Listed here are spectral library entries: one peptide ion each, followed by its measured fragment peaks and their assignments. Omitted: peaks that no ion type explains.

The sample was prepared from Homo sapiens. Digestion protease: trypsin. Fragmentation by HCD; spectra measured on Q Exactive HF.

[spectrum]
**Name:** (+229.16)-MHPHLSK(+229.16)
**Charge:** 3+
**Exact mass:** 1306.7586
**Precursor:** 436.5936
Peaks
- 110.072 | 100 = imm(H)
- 498.269 | 84 = b2
- 361.210 | 79 = b1
- 463.307 | 74 = y2
- 230.170 | 70 = intact tag
- 207.124 | 54 = internal-HP-CO
- 576.392 | 52 = y3
- 470.275 | 43 = a2
- 235.119 | 40 = internal-HP
- 333.215 | 32 = a1
- 376.276 | 19 = y1
- 251.150 | 11 = internal-HL
- 223.155 | 10 = y2-H2O++
- 713.451 | 8 = y4
- 366.694 | 7 = b4++
- 357.229 | 6 = y4++
- 558.382 | 4 = y3-H2O
- 445.298 | 4 = y2-H2O
- 249.638 | 3 = b2++
- 732.381 | 3 = b4
- 595.323 | 3 = b3
- 810.505 | 2 = y5
- 704.387 | 2 = a4
- 348.203 | 2 = internal-PHL
- 348.224 | 2 = y4-H2O++
Confidence: high, 99%

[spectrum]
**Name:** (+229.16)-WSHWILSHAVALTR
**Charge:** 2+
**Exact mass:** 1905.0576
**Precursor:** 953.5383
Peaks
- 230.171 | 100 = intact tag
- 110.072 | 35 = imm(H)
- 640.341 | 32 = b3
- 416.250 | 26 = b1
- 503.282 | 25 = b2
- 1080.653 | 23 = y10
- 826.420 | 20 = b4
- 612.346 | 18 = a3
- 967.568 | 18 = y9
- 1266.733 | 17 = y11
- 175.119 | 16 = y1
- 225.098 | 16 = internal-SH
- 388.255 | 16 = a1
- 798.425 | 15 = a4
- 939.504 | 14 = b5
- 411.177 | 13 = internal-SHW
- 854.483 | 13 = y8
- 674.362 | 10 = b9++
- 1490.824 | 10 = y13
- 475.287 | 9 = a2
- 767.453 | 9 = y7
- 1403.790 | 9 = y12
- 159.092 | 9 = imm(W)
- 1052.591 | 8 = b6
- 296.136 | 8 = internal-SHA
- 1139.620 | 8 = b7
- 158.092 | 7 = y1-NH3
- 1121.613 | 7 = b7-H2O
- 460.289 | 7 = y4
- 197.104 | 6 = internal-SH-CO
- 209.104 | 6 = internal-HA
- 561.309 | 6 = b7-H2O++
- 409.220 | 6 = internal-LSHA
- 629.839 | 6 = b8-H2O++
- 638.844 | 6 = b8++
- 485.272 | 5 = b2-H2O
- 395.204 | 5 = internal-SHAV
- 259.140 | 5 = y2-NH3
- 324.146 | 5 = internal-HW
- 622.330 | 4 = b3-H2O
- 559.357 | 4 = y5
Confidence: high, 99%